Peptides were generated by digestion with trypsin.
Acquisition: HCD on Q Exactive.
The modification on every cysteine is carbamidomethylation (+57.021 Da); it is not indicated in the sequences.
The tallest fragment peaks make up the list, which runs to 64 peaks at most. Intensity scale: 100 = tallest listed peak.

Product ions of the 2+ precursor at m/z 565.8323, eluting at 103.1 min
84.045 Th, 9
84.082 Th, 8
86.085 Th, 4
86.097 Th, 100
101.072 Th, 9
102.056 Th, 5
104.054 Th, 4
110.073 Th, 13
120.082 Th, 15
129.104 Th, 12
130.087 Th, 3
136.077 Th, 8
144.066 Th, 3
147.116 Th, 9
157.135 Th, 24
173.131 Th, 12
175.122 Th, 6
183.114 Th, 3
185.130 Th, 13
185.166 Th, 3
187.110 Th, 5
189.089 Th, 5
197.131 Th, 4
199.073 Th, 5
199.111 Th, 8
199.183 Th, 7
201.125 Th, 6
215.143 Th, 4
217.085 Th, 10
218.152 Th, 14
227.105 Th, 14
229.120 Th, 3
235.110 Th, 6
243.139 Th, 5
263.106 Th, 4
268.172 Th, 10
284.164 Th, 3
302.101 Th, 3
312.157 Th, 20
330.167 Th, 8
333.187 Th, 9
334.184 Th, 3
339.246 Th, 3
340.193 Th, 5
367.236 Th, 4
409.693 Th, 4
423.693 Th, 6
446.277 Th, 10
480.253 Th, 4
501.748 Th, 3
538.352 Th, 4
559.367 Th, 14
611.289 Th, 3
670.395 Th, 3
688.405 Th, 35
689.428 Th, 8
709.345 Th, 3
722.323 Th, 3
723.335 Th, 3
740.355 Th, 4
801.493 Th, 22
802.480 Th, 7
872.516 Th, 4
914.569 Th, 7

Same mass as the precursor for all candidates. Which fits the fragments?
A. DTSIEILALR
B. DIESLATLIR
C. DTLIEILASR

C

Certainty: almost certain, 99%
Labelled peaks: y1 175.122, y3 333.187, y4 446.277, y5 559.367, y6 688.405, y7 801.493, y8 914.569, b2 217.085, b3 330.167, y6-H2O 670.395, b2-H2O 199.073, b3-H2O 312.157, a2 189.089, int. LA-CO 157.135, int. LA 185.130, int. TL-H2O 197.131, int. TL 215.143, imm(E-H2O) 84.045, imm(L/I) 86.097, imm(E) 102.056